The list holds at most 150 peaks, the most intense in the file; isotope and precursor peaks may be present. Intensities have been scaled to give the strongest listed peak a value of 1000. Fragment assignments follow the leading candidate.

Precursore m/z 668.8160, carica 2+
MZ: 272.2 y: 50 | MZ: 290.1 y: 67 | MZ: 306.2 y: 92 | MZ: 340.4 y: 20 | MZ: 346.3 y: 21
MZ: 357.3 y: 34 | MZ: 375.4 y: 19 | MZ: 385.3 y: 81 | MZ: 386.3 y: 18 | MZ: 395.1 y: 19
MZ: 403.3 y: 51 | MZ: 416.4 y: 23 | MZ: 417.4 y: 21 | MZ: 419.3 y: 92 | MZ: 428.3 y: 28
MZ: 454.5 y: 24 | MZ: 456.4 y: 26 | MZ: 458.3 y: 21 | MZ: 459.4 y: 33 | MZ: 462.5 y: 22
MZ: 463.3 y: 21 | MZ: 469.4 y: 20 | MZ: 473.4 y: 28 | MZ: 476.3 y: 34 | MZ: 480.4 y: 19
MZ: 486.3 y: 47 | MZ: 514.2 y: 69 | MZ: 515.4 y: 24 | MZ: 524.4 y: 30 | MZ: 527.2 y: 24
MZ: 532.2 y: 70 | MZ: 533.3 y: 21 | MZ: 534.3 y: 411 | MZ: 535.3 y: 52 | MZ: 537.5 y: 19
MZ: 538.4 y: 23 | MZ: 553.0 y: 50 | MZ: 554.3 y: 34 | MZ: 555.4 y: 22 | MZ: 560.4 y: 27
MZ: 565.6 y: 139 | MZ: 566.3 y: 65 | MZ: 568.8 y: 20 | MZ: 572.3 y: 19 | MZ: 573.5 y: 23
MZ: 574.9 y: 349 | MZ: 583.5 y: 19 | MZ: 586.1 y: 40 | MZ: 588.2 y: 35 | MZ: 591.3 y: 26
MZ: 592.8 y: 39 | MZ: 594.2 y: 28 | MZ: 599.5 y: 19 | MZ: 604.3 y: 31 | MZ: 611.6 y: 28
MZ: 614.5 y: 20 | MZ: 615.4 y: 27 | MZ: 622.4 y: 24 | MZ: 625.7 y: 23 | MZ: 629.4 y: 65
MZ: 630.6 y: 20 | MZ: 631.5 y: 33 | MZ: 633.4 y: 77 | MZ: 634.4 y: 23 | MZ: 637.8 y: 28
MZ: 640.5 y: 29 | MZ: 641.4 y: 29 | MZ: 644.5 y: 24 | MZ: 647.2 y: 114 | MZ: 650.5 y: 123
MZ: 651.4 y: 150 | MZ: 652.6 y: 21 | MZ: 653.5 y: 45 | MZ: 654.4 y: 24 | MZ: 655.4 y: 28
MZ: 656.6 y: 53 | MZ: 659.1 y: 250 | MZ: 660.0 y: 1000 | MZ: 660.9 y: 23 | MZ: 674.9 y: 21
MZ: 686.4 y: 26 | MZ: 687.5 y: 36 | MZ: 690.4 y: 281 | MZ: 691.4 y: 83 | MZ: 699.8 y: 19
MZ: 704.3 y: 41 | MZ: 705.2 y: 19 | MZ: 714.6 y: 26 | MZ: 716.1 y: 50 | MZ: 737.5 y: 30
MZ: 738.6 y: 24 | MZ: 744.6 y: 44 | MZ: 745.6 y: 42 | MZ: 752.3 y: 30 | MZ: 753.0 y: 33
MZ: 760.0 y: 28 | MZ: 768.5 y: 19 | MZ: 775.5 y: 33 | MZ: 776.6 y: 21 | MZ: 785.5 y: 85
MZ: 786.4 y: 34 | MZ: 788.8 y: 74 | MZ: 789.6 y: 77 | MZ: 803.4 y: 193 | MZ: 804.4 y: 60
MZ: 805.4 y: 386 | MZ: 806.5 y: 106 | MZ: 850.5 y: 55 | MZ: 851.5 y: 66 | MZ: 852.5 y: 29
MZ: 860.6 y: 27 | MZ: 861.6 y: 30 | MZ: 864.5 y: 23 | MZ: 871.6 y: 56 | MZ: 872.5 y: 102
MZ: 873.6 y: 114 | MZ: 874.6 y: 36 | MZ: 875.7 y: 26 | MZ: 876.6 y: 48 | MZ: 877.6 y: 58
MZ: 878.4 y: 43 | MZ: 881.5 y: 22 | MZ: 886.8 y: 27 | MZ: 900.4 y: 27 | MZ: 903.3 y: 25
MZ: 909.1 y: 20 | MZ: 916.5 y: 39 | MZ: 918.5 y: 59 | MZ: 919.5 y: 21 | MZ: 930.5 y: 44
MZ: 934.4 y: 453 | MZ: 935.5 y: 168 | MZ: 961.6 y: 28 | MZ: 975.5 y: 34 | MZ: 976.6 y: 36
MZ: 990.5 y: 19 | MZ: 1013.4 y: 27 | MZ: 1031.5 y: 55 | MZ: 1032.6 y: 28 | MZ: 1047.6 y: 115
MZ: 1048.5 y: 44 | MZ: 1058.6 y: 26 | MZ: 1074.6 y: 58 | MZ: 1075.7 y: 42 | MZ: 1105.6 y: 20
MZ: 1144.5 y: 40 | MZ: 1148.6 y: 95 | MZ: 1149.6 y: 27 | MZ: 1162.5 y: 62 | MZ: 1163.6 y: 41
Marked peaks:
y2	306.2
y3	419.3
y4	534.3
y5	633.4
y6	690.4
y7	805.4
y8	934.4
y9	1047.6
y10	1148.6
y10(2+)	574.9
b3	290.1
b4	403.3
b5	532.2
b6	647.2
b7	704.3
b8	803.4
b9	918.5
b10	1031.5
b11	1162.5
y8-H2O	916.5
b3-H2O	272.2
b4-H2O	385.3
b8-H2O	785.5
b9-H2O	900.4
b11-H2O	1144.5
parent-H2O(2+)	660.0
b4-H2O+i	386.3
b5+i	533.3
y4+i	535.3
y5+i	634.4
y6+i	691.4
b7+i	705.2
b8-H2O+i	786.4
b8+i	804.4
y7+i	806.5
b9+i	919.5
y8+i	935.5
b10+i	1032.6
y9+i	1048.5
y10+i	1149.6
b11+i	1163.6
Best candidate: GMTLEDGVDLMR
Estimated confidence: near certain, 99%
Mods: none
Monoisotopic mass: 1335.6163 Da
Bonds covered: 10 of 11
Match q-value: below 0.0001
Precursor neutral mass: 1335.617 Da

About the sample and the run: The study's record names Bathymodiolus thermophilus and Bathymodiolus azoricus. Recorded for this sample: material: gill tissue. Peptides were produced with trypsin as the protease. Fragments were measured at unit resolution, so match them within 0.5 m/z.